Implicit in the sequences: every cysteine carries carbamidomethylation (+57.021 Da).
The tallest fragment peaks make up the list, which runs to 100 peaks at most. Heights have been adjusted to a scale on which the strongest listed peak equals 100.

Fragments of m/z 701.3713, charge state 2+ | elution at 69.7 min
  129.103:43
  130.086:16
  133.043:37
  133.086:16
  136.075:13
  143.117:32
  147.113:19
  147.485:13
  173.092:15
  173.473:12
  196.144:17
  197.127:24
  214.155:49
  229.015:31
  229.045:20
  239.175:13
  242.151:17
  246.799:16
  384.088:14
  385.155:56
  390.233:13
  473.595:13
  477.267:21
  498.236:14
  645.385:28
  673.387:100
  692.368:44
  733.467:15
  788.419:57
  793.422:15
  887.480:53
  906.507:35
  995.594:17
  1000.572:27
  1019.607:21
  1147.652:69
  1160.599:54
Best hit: QICLVDPVSGSVK
Posterior probability: 0.99
Modifications: only the fixed ones; Bonds covered: 8 of 12; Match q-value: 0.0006; From protein: Rab3 GTPase-activating protein non-catalytic subunit (RAB3GAP2, Q9H2M9); Residues: 521-533; Species: Homo sapiens; Neutral mass: 1400.728 Da; Residues the ladder does not order: Q1-I2, P7-V8, G10-V12
Annotated peaks: y1-H2O (129.103), y1-NH3 (130.086), imm(C(cam)) (133.043), y1 (147.113), int PV (197.127), a2 (214.155), b2 (242.151), b3-NH3 (385.155), y4 (390.233), y5 (477.267), b4-NH3 (498.236), y7 (673.387), parent-H2O(2+) (692.368), y8 (788.419), y9 (887.480), y10 (1000.572), y11 (1160.599)

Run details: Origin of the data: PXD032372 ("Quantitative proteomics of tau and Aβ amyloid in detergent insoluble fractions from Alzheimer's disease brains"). The sample comes from Homo sapiens. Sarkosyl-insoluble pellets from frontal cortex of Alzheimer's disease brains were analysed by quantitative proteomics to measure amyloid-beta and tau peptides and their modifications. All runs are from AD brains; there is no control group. Sample conditions: material: frontal cortex; clinical group: Alzheimer's disease. For digestion, trypsin was used. Fragmentation was carried out by HCD, with Orbitrap Eclipse as the instrument.